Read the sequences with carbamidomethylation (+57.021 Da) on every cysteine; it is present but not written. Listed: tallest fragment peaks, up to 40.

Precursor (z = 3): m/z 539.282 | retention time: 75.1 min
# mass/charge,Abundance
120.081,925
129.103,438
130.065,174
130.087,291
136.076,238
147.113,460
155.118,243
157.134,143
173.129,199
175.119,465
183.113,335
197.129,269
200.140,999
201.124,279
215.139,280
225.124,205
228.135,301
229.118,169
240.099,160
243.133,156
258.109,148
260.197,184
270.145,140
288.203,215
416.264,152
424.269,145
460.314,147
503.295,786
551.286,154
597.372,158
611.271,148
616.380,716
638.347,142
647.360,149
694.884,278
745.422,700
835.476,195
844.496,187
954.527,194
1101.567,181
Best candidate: NLSTVM[Oxidation]DEIHTVLK (prob. 99%)
Modified residues: oxidation on M6; Theoretical neutral mass: 1614.8287 Da; Bonds covered: 7 of 13; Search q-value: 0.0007; Protein match: Cell division cycle and apoptosis regulator protein 1 (CCAR1, Q8IX12); Location: 1117-1130; Species: Homo sapiens; Neutral mass: 1614.824 Da
Assigned peaks: 200.140 a2, 147.113 y1, 129.103 y1-H2O, 228.135 b2, 130.087 y1-NH3, 954.527 y8, 260.197 y2, 1101.567 y9, 597.372 y5, 551.286 y9²⁺, 460.314 y4

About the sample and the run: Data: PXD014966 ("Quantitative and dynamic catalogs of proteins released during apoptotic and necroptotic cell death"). Biological source: Homo sapiens. Sample details: time: 7 h; method: label-free. Enzymatic digestion was performed using trypsin. How were the ions fragmented? By HCD.